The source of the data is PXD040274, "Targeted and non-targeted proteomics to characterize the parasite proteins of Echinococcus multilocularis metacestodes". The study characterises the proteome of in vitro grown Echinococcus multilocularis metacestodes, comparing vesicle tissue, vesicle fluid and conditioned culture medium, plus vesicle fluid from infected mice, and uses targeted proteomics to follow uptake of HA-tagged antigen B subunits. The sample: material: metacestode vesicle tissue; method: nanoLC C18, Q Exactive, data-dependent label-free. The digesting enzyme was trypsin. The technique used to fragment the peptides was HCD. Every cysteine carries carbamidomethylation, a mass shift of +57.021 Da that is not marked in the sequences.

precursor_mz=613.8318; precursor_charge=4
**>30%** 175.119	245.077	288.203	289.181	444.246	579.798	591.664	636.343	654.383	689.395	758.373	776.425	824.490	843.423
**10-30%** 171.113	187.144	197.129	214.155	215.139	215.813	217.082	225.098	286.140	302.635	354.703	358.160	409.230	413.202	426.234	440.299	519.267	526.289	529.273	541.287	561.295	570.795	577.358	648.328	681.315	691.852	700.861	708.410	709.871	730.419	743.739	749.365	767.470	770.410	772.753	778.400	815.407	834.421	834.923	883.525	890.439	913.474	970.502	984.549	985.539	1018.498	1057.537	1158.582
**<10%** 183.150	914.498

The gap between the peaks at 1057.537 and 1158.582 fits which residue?
The two peaks differ by 101.045; this matches threonine (T), residue mass 101.048.

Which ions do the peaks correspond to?
171.113: internal IG
187.144: internal LT-CO
197.129: internal LT-H2O
215.139: internal LT
217.082: internal DE-CO
225.098: internal HS
245.077: internal DE
286.140: internal GLD
358.160: internal LDE
413.202: internal LSDP
426.234: b4-H2O
444.246: b4
529.273: y10^2
570.795: y11-H2O^2
579.798: y11^2
636.343: y12^2
654.383: b6
689.395: y6
691.852: y13-H2O^2
700.861: y13^2
749.365: y14-H2O^2
758.373: y14^2
767.470: b7
770.410: b15^2
776.425: y7
824.490: b8
834.421: y16-H2O^2
834.923: y16-NH3^2
843.423: y16^2
913.474: y8
970.502: y9
1057.537: y10
1158.582: y11

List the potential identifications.
KLSDPLIGLDELTSGHSPSTTRK, probability 99%

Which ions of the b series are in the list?
b4, b6, b7, b8 and b15.

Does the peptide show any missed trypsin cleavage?
2: after K1 and R22.

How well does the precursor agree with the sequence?
Expected m/z 613.8315; deviation +0.5 ppm.

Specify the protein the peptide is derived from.
Reticulocalbin-3 (EmuJ_000245300, A0A087W263), residues 44 to 66.